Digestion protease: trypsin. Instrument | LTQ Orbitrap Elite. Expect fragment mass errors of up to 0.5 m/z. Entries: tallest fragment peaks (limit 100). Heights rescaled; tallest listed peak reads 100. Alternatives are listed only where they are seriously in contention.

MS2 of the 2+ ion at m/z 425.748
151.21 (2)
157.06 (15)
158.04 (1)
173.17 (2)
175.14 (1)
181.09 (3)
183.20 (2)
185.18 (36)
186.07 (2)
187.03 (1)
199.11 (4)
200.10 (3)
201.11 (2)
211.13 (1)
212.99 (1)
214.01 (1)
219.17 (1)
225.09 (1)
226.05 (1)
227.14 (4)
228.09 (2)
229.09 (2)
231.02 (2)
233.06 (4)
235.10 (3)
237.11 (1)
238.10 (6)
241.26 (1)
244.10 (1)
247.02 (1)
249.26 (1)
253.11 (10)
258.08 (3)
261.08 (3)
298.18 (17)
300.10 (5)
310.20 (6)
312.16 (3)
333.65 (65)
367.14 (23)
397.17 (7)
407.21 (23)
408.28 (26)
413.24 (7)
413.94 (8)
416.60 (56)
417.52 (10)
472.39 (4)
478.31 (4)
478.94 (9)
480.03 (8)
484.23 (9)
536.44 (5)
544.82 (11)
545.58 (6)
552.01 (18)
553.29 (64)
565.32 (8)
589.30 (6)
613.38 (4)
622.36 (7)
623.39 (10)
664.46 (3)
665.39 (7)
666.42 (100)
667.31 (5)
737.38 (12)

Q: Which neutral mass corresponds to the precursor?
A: Subtract 1.00728 from the m/z and multiply the result by 2: 849.481 Da.

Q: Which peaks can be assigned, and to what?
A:
ion	m/z
y1 +R[+6.0201]	181.09
y2 +G	238.10
y3 +E	367.14
y4 +W	553.29
y5 +L	666.42
y5(2+)	333.65
y6 +A	737.38
b2 +LA	185.18
b3 +L	298.18
b4 +W	484.23
b5 +E	613.38
a2	157.06
p-H2O(2+)	416.60
y5 M+1	667.31

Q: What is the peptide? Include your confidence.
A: LALWEGR[+6.0201] (prob. 0.99)

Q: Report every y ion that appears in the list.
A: y1, y2, y3, y4, y5 and y6.

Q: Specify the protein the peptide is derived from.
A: FERM, ARHGEF and pleckstrin domain-containing protein 1 (FARP1, Q9Y4F1), residues 606 to 612.

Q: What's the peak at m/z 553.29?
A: The peak at m/z 553.29 belongs to y4, i.e. the last 4 residues (WEGR), charge 1+.

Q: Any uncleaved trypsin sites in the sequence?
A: Count: 0.